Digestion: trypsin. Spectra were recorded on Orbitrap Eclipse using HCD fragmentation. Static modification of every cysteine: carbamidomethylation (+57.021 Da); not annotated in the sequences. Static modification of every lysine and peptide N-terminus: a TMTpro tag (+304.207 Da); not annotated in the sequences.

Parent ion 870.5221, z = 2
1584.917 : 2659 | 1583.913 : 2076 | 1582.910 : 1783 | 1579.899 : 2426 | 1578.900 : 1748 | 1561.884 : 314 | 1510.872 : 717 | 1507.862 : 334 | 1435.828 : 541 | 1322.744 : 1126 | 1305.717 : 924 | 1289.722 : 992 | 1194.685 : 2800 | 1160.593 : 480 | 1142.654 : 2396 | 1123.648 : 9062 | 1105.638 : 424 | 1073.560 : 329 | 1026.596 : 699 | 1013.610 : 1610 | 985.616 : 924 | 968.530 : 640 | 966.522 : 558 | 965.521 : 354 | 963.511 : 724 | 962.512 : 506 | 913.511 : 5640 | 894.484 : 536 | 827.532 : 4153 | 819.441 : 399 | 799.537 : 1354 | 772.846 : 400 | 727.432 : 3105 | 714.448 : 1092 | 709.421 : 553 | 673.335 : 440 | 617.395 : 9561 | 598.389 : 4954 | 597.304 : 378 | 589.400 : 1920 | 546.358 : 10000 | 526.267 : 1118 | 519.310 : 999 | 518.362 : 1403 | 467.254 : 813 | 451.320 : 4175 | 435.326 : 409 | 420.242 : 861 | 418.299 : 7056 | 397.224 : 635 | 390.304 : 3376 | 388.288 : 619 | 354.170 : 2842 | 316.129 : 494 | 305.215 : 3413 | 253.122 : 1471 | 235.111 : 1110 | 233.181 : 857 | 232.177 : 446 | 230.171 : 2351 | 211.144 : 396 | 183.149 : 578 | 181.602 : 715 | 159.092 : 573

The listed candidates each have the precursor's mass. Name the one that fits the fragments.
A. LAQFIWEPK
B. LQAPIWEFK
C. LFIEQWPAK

B
For the b and y ions, the match counts are 6 for A, 16 for B and 4 for C.

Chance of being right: 0.99
Assignments: 546.358 (b2), 617.395 (b3), 1123.648 (y6), 418.299 (b1), 913.511 (y4), 598.389 (y2), 451.320 (y1), 827.532 (b5), 305.215 (intact tag), 390.304 (a1), 727.432 (y3), 1194.685 (y7), 1142.654 (b7), 589.400 (a3), 1013.610 (b6), 518.362 (a2), 799.537 (a5), 1322.744 (y8), 526.267 (int(PIWE)), 714.448 (b4), 1289.722 (b8), 985.616 (a6), 1305.717 (y8-NH3), 1026.596 (y5), 397.224 (int(PIW)), 183.149 (int(PI-CO)), 159.092 (immonium W), 709.421 (y3-H2O), 316.129 (int(WE)), 673.335 (int(PIWEF)), 1105.638 (y6-H2O), 211.144 (int(PI))